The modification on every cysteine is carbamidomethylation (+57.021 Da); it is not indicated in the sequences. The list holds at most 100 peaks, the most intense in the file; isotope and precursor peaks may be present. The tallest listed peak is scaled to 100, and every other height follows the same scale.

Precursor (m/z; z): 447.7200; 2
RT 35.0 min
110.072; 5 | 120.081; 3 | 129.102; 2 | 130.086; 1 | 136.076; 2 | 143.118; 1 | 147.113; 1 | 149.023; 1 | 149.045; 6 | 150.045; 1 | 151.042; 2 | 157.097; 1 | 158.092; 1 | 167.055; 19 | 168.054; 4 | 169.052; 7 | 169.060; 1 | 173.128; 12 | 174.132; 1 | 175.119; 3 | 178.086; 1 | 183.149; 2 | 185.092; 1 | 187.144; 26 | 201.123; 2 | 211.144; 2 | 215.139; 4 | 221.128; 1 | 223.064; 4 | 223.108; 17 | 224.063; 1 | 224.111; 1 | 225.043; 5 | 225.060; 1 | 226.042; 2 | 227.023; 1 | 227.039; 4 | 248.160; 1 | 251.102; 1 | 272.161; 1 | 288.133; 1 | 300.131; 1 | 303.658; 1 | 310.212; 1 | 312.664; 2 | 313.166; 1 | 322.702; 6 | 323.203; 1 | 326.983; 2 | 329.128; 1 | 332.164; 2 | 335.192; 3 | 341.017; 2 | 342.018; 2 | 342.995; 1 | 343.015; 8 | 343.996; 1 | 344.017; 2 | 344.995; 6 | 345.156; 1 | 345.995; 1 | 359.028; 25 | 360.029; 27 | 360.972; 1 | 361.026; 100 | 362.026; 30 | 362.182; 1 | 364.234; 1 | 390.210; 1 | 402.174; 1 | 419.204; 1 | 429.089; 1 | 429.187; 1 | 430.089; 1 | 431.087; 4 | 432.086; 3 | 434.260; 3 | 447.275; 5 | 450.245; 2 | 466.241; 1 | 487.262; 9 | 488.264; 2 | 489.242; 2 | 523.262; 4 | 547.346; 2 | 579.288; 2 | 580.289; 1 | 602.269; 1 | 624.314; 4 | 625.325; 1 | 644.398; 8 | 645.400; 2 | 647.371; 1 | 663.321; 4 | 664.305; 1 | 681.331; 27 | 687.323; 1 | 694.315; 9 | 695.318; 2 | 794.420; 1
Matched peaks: 120.081 imm. F, 158.092 y1-NH3, 173.128 a2, 174.132 a2 iso1, 175.119 y1, 201.123 b2, 450.245 y3, 579.288 y4, 580.289 y4 iso1, 694.315 y5, 695.318 y5 iso1
Suggested sequence: SLDEFQR
Estimated confidence: 90%
Lower-ranked matches: none
Calculated monoisotopic mass: 893.4243 Da
Error: +1.3 ppm
Share of listed intensity explained: 8%
Bond coverage: 4 of 6
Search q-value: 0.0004
From protein: Translation initiation factor 3, subunit h (EIF-3h) (A0A0F7SQB4)
Residues: 298-304
Neutral mass: 893.425 Da
Order not fixed by the main ion series: S1-L2, F5-Q6
Probably co-isolated: SYPLVSTK, charge 2, m/z 447.75; its peaks: 147.113 y1, 248.160 y2, 251.102 b2, 335.192 y3, 434.260 y4, 547.346 y5, 644.398 y6

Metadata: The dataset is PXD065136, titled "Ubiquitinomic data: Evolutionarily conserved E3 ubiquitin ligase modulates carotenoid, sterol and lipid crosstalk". Taxonomy: Phaffia rhodozyma. Sample conditions: strain: CBS 6938; material: cells; time: 12 h culture; extract: K-ε-GG ubiquitin remnant peptide enrichment. enzyme=trypsin. Acquired on Q Exactive HF-X with HCD.